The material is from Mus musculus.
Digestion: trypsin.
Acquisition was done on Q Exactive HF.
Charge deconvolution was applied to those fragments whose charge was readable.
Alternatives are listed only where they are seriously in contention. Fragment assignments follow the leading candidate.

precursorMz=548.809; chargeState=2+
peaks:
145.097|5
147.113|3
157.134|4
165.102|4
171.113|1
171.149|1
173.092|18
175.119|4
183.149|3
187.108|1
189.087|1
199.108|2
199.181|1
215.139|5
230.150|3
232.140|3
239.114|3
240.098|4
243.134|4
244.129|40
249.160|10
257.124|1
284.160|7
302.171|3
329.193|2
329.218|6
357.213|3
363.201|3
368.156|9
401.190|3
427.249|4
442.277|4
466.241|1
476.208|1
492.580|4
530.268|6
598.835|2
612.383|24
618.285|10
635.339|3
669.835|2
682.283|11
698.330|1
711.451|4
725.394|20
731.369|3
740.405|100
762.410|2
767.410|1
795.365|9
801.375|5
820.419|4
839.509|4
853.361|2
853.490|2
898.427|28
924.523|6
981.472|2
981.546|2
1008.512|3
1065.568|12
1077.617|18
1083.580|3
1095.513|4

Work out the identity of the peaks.
145.097 a2+; 173.092 b2+; 175.119 y1+; 244.129 b3+; 257.124 y5-NH3++; 329.218 a4+; 357.213 b4+; 427.249 y8++; 530.268 y5+; 740.405 y7+; 853.490 y8+; 924.523 y9+

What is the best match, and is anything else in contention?
TAAIPINGSPR, 0.99

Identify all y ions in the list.
y1, y5, y7, y8 and y9.

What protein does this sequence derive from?
Retinoblastoma-associated protein (Rb1, P13405), residues 235 to 245.

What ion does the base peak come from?
That peak, m/z 740.405, is y7+: the last 7 residues (PINGSPR), charge 1+.